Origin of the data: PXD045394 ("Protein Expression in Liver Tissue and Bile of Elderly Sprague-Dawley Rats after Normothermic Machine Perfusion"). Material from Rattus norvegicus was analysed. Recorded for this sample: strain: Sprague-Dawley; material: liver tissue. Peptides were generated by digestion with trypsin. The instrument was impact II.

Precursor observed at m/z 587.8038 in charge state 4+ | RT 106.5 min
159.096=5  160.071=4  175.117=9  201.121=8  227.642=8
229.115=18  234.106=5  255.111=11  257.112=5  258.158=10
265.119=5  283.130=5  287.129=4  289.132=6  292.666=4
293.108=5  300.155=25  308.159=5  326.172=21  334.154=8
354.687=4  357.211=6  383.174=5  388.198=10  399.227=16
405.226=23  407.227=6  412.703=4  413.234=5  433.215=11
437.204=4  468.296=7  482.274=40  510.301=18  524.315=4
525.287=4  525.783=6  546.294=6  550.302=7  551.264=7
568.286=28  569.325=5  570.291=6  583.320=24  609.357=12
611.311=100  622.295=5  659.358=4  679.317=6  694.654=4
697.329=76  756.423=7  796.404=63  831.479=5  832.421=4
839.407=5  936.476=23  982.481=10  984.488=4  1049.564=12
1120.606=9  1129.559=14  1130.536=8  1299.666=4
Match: DRPIEPLDLAVFWVEYVMR
Chance of being right: 99%
Modifications: none
Elemental formula: C110H166N26O29S
Theoretical neutral mass: 2347.2035 Da
Cleavages seen: 13 of 18
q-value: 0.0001
Observed mass: 2347.186 Da
Order not shown by the fragments: D1-I4, L7-D8, V17-M18
Interpreted peaks: 175.117 = y1, 255.111 = b2-NH3, 289.132 = y2-NH3, 300.155 = internal DLA, 326.172 = internal PLD, 334.154 = internal FW, 354.687 = b6++, 388.198 = y3-NH3, 399.227 = internal DLAV, 405.226 = y3, 482.274 = b4, 525.287 = b9++, 551.264 = y4-NH3, 568.286 = y4, 583.320 = a5, 609.357 = internal PLDLAV, 611.311 = b5, 679.317 = y5-H2O, 697.329 = y5, 796.404 = y6, 936.476 = b8, 982.481 = y7, 1049.564 = b9, 1120.606 = b10, 1129.559 = y8, 1299.666 = y10